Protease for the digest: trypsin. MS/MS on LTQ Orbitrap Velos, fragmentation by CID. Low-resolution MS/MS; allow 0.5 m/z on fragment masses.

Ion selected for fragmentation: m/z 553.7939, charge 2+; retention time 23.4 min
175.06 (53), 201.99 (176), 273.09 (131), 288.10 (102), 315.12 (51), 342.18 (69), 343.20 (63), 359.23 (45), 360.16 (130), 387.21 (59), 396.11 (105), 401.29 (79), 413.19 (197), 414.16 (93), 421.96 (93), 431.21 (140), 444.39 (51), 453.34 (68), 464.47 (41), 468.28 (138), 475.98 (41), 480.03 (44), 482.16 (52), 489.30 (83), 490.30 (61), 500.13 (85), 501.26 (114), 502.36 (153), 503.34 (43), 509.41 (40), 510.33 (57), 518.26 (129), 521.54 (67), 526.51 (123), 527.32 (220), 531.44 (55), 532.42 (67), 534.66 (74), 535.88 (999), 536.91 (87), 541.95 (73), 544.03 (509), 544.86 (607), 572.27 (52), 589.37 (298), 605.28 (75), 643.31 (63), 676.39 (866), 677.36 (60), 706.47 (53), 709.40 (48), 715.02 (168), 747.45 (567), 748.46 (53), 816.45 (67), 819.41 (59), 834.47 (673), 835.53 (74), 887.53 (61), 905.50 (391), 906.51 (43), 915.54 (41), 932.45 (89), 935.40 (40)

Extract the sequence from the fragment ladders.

Converting the precursor at m/z 553.7939 (2+) to neutral mass gives 1105.573 Da.

The y series is read from the C-terminus and starts from water plus a proton (19.018):
y1 175.06: +156.04 = R
y2 288.10: +113.04 = L/I
y3 401.29: +113.19 = L/I
y4 502.36: +101.07 = T
y5 589.37: +87.01 = S
y6 676.39: +87.02 = S
y7 747.45: +71.06 = A
y8 834.47: +87.02 = S
y9 905.50: +71.03 = A
MH+ - last y ion: 201.08 = possibly N + S (order not shown)

Stepping through the b ions from the N-terminus, beginning from a proton (1.007):
b2 201.99: +200.98 = possibly N + S (order not shown)
b3 273.09: +71.10 = A
b4 360.16: +87.07 = S
b5 431.21: +71.05 = A
b6 518.26: +87.05 = S
b7 605.28: +87.02 = S
b9 819.41: +214.13 = possibly D + V, or L/I + T (order not shown)
b10 932.45: +113.04 = L/I
Going from the last b ion to the whole peptide (MH+ minus water): 156.12 = R

That gives [200.98]ASASSTLLR; these steps do not settle the rest. L = Leu or Ile.

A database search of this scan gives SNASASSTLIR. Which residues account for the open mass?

200.98 Da is SN, whose residues add up to 201.075.
Its calculated mass is 1105.573 Da, and the precursor gives 1105.573.

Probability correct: 99%
Fragment annotation:
m/z 175.06: y1
m/z 201.99: b2
m/z 273.09: b3
m/z 288.10: y2
m/z 342.18: b4-18
m/z 360.16: b4
m/z 401.29: y3
m/z 413.19: b5-18
m/z 431.21: b5
m/z 453.34: y9^2
m/z 500.13: b6-18
m/z 501.26: b6-17 or y10-18^2
m/z 502.36: y4
m/z 503.34: y4 iso1
m/z 510.33: y10^2
m/z 518.26: b6
m/z 544.86: precursor-18^2
m/z 572.27: y5-17
m/z 589.37: y5
m/z 605.28: b7
m/z 676.39: y6
m/z 677.36: y6 iso1
m/z 747.45: y7
m/z 748.46: y7 iso1
m/z 816.45: y8-18
m/z 819.41: b9
m/z 834.47: y8
m/z 835.53: y8 iso1
m/z 887.53: y9-18
m/z 905.50: y9
m/z 906.51: y9 iso1
m/z 915.54: b10-17
m/z 932.45: b10